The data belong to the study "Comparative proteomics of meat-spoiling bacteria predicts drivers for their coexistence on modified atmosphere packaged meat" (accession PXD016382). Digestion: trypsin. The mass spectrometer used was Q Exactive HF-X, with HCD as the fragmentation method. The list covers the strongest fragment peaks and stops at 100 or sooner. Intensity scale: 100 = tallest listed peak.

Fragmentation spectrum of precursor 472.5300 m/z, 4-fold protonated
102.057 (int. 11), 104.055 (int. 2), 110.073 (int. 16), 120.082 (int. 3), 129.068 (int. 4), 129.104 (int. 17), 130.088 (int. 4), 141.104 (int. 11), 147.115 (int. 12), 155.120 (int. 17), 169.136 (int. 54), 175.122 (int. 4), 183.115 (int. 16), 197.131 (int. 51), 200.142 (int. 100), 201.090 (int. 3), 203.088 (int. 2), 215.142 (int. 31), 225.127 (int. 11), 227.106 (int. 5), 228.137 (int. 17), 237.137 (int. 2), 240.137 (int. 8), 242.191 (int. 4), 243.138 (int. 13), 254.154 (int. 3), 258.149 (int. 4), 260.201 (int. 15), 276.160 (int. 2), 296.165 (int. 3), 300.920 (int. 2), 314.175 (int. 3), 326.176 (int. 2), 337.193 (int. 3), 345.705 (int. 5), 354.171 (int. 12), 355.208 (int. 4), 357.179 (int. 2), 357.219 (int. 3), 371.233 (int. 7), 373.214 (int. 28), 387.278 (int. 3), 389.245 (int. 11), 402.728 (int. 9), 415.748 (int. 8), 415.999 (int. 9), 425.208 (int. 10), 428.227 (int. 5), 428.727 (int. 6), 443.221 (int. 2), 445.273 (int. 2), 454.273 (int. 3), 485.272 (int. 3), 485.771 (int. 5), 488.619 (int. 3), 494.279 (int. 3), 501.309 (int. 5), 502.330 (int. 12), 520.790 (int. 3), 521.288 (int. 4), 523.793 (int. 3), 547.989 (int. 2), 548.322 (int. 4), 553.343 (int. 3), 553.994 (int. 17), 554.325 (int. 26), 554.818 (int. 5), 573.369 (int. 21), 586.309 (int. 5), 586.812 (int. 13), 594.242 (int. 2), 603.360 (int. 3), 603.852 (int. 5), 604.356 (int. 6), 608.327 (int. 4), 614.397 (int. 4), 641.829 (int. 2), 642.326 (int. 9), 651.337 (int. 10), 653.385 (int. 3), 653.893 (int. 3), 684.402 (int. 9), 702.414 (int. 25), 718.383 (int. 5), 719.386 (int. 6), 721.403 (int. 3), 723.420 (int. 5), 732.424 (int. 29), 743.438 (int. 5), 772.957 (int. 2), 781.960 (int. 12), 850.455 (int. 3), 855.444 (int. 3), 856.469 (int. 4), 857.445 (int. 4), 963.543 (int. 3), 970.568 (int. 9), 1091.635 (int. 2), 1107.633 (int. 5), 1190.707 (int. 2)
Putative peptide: NIPVGTVVHNIELKPEK (confidence 99%)
PTMs: none | Calculated monoisotopic mass: 1886.0625 Da | Precursor mass error: +15.0 ppm | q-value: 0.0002 | Taxon: Brochothrix thermosphacta
Annotation: {"a2": 200.142, "y13²⁺": 732.424, "y3": 373.214, "y9²⁺": 554.325, "b2": 228.137, "y15³⁺": 553.994, "y1-H2O": 129.104, "imm H": 110.073, "y1": 147.115, "y14²⁺": 781.960, "imm E": 102.057, "y15⁴⁺ M+1": 415.999, "y8": 970.568, "y15⁴⁺": 415.748, "internal-ELK": 371.233, "y10²⁺ M+1": 604.356, "y13-H2O²⁺": 723.420, "y9": 1107.633, "y6": 743.438, "y10²⁺": 603.852, "y4": 501.309, "y1-NH3": 130.088, "y2-H2O": 258.149, "y5": 614.397, "internal-PVGTVV": 553.343, "y13³⁺": 488.619, "internal-PVGTV": 454.273, "internal-VGTV": 357.219, "y11²⁺": 653.385, "internal-PVG": 254.154, "y2": 276.160, "internal-NIE": 357.179, "y14-H2O²⁺": 772.957}